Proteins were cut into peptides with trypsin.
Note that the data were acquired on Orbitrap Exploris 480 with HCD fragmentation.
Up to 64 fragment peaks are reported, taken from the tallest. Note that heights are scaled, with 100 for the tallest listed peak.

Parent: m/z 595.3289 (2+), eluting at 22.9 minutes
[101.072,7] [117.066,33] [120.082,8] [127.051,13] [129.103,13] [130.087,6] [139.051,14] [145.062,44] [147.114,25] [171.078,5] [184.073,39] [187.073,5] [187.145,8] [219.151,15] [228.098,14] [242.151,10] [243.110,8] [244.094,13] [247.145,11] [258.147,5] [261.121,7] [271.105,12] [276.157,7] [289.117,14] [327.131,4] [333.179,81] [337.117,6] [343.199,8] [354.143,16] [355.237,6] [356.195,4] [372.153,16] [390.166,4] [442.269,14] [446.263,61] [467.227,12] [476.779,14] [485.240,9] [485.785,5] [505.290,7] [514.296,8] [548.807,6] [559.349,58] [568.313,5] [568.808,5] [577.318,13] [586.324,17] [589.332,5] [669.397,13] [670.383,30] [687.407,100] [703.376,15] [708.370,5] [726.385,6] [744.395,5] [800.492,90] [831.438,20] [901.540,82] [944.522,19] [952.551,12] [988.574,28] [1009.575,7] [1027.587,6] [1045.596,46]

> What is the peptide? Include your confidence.
GSGSTLQILGEK
Probability correct: 0.99
Alternatives: none found

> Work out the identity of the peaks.
y1 = 147.114, y2 = 276.157, y3 = 333.179, y4 = 446.263, y5 = 559.349, y6 = 687.407, y7 = 800.492, y8 = 901.540, y9 = 988.574, y10 = 1045.596, b2 = 145.062, b4 = 289.117, b5 = 390.166, b8 = 744.395, y1-H2O = 129.103, y1-NH3 = 130.087, y2-H2O = 258.147, y6-H2O = 669.397, y6-NH3 = 670.383, y8-H2O++ = 442.269, y9-H2O++ = 485.785, y10-H2O = 1027.587, y10-H2O++ = 514.296, b2-H2O = 127.051, b3-H2O = 184.073, b4-H2O = 271.105, b5-H2O = 372.153, b6-H2O = 485.240, b8-H2O = 726.385, a2 = 117.066, a4 = 261.121, p-H2O++ = 586.324, int(GE) = 187.073, int(LQ) = 242.151, int(TLQ) = 343.199, int(LQI) = 355.237, imm(Q) = 101.072
Likely co-fragmented peptide: VFLQNAETIR (2+, m/z 595.83): b2 = 247.145, y5 = 589.332, y6 = 703.376, y7 = 831.438, y8 = 944.522